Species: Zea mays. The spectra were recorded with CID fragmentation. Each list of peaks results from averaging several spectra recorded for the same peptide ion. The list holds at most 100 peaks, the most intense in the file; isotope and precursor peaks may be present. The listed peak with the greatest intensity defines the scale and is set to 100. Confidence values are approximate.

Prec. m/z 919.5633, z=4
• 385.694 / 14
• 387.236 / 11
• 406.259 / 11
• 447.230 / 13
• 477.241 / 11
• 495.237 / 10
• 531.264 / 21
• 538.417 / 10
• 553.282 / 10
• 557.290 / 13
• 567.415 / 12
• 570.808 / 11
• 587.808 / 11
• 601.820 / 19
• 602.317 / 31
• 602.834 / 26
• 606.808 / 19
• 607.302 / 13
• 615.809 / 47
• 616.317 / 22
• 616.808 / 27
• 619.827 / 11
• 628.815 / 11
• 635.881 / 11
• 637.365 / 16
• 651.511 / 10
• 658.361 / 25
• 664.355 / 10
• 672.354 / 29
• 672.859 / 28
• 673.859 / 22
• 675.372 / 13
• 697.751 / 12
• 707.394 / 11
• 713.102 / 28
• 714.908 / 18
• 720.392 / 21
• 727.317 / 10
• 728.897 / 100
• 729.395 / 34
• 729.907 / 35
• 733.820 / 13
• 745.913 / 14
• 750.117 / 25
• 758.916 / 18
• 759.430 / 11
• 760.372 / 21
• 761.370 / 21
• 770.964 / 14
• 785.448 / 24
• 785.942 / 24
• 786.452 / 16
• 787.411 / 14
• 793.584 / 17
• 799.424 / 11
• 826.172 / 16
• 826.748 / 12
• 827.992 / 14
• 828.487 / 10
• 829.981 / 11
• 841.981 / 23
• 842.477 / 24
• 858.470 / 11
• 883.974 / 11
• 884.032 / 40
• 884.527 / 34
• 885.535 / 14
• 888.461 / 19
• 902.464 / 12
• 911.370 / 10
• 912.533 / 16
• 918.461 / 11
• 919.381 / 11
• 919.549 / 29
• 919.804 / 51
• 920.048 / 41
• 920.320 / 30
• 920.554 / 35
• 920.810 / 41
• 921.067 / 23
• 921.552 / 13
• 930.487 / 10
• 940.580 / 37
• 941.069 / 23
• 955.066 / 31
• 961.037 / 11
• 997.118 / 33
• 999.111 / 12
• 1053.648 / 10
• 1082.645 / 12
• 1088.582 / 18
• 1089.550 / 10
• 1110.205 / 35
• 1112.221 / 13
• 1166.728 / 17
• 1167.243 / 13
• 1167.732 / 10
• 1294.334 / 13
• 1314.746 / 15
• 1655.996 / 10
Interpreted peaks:
m/z 477.241: y4
m/z 760.372: y6 +PW
m/z 888.461: y7 +K
m/z 1088.582: y9 +SL
m/z 1314.746: y11 +IL
m/z 770.964: y13++ +II
m/z 884.032: y15++ +IL
m/z 940.580: y16++ +I
m/z 997.118: y17++ +I
m/z 1053.648: y18++ +L
m/z 1110.205: y19++ +L
m/z 1166.728: y20++ +I
m/z 826.748: y28++++
m/z 787.411: b6
m/z 615.809: b10++
m/z 672.354: b11++ +I
m/z 728.897: b12++ +I
m/z 785.448: b13++ +L
m/z 841.981: b14++ +L
m/z 955.066: b16++ +II
m/z 750.117: b19+++ +ILI
m/z 1294.334: b22++ +IIL
m/z 385.694: b6-NH3++
m/z 606.808: b10-H2O++
m/z 720.392: b12-NH3++
m/z 919.549: precursor++++
m/z 607.302: b10-H2O++ M+1
m/z 616.317: b10++ M+1
m/z 616.808: b10++ M+2
m/z 672.859: b11++ M+1
m/z 729.395: b12++ M+1
m/z 729.907: b12++ M+2
m/z 785.942: b13++ M+1
m/z 786.452: b13++ M+2
m/z 842.477: b14++ M+1
m/z 884.527: y15++ M+1
m/z 919.804: precursor++++ M+1
m/z 920.048: precursor++++ M+2
m/z 941.069: y16++ M+1
m/z 1167.243: y20++ M+1
m/z 1167.732: y20++ M+2
What it could be:
#1 NTRKWTC(cam)IGIIILLIIILIIILSLKPWSWGK | confident
Matched intensity: 55%